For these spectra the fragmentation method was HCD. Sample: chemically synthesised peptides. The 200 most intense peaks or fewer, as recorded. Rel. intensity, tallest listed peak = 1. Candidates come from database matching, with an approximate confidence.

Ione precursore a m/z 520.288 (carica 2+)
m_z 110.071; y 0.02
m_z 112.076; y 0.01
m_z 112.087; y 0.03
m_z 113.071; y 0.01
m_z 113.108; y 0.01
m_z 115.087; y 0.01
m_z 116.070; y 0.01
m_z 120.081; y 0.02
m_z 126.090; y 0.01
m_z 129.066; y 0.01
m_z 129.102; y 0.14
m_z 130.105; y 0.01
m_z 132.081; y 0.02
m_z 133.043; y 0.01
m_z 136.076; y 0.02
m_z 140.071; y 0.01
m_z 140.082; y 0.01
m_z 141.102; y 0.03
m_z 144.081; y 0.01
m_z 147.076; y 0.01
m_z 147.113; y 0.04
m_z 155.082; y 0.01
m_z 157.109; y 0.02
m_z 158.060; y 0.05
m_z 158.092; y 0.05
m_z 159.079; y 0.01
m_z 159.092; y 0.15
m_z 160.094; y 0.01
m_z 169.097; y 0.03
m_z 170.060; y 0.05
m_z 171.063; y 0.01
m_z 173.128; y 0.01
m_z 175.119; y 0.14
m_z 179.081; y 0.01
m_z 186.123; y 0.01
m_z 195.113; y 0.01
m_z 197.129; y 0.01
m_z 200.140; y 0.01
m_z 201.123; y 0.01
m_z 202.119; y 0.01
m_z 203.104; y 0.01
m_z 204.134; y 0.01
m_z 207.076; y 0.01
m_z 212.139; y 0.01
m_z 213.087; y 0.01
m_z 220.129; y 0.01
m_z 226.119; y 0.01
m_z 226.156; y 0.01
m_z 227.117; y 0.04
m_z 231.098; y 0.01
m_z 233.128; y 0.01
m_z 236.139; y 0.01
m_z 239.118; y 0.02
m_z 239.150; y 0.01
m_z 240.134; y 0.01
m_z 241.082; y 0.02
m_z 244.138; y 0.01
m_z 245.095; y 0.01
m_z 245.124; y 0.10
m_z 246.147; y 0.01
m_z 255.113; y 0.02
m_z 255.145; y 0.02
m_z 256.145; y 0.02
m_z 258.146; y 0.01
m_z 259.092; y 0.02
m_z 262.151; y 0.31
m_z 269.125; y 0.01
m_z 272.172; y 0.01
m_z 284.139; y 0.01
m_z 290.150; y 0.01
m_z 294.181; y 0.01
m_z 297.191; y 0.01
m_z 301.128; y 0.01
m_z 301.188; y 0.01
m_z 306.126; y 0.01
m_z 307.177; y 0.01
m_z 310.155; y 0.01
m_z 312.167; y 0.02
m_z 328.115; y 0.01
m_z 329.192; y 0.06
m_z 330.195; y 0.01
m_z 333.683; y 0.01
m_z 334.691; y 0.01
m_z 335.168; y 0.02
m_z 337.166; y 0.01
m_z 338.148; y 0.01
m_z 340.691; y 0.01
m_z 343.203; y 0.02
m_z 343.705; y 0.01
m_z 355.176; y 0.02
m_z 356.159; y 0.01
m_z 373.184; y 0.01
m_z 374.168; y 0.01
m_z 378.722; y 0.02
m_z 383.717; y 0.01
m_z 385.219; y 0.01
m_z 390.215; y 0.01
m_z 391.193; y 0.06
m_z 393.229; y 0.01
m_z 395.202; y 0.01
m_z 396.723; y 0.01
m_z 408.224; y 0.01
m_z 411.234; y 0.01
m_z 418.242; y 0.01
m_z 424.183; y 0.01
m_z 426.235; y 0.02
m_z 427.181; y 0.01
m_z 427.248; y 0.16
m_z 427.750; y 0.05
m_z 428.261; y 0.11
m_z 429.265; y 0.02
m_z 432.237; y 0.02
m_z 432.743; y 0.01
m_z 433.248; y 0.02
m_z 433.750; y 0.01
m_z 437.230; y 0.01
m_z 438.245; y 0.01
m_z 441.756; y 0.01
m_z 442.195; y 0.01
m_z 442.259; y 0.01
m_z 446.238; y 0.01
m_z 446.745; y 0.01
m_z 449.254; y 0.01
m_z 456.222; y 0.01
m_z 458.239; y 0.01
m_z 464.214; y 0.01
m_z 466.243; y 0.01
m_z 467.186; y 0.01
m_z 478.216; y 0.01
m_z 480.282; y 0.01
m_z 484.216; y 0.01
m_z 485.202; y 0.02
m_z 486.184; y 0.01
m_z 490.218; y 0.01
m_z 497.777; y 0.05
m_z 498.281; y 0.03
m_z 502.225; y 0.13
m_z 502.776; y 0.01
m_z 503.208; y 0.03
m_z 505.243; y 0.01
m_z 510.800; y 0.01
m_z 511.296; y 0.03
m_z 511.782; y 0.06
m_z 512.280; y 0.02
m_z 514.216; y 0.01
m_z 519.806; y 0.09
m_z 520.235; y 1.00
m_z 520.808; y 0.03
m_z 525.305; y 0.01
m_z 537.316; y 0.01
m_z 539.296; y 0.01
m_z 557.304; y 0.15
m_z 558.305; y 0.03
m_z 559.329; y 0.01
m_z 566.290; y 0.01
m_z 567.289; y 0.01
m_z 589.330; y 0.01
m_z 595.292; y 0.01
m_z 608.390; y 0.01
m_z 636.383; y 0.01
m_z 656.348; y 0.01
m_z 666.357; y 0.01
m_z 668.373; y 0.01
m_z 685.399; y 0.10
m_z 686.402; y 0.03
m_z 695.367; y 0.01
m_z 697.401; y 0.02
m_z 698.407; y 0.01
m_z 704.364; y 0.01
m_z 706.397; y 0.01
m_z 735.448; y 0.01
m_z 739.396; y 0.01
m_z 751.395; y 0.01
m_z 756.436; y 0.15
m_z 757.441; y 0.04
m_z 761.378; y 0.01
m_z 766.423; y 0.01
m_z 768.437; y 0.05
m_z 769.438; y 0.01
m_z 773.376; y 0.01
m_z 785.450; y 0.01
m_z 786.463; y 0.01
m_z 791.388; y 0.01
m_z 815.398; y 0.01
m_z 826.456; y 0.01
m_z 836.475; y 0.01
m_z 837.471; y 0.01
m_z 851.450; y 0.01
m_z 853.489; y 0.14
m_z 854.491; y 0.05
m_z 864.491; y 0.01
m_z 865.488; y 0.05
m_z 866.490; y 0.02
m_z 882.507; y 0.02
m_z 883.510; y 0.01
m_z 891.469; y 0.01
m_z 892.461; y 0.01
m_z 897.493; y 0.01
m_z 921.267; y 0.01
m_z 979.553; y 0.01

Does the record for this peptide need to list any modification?
None.

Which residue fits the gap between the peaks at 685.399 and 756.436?
Gap 71.037: alanine (A), residue mass 71.037.

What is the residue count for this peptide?
9 amino acid residues.

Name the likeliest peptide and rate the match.
1. WPAKEVGPR [99%]

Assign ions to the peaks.
- y(8)^2, 427.248
- imm W, 159.092
- y(7), 756.436
- y(5), 557.304
- y(1), 175.119
- y(8), 853.489
- y(4), 428.261
- y(6), 685.399
- y(3), 329.192
- y(8)^2 iso1, 427.750
- y(8) iso1, 854.491
- y(1)-NH3, 158.092
- y(7) iso1, 757.441
- y(5) iso1, 558.305
- int. PA-CO, 141.102
- imm R-NH3, 112.087
- int. PA, 169.097
- y(6) iso1, 686.402
- y(6)^2, 343.203
- y(1)-H2O, 157.109
- a(2), 256.145
- y(3)-NH3, 312.167
- y(4) iso1, 429.265
- y(7)^2, 378.722
- int. PAKE, 426.235
- b(3), 355.176
- y(2)-NH3, 255.145
- imm W iso1, 160.094
- b(2), 284.139
- y(6)-NH3^2, 334.691
- int. PAK, 297.191
- y(2), 272.172
- int. AK, 200.140
- y(5)-H2O, 539.296
- y(4)-NH3, 411.234
- int. KE, 258.146
- b(4)-NH3, 466.243
- int. PAKEV, 525.305
- int. KE-H2O, 240.134
- y(6)-NH3, 668.373
- int. GP, 155.082
- y(6)^2 iso1, 343.705
- b(3)-H2O, 337.166
- y(8)-H2O^2, 418.242
- y(3) iso1, 330.195
- b(5)-NH3, 595.292
Likely co-fragmented peptide: RPPVSVVER (2+, m/z 519.81): b(5) 537.316, y(5) 589.330, b(6) 636.383, b(7) 735.448, y(7) 785.450, b(8) 864.491, y(8) 882.507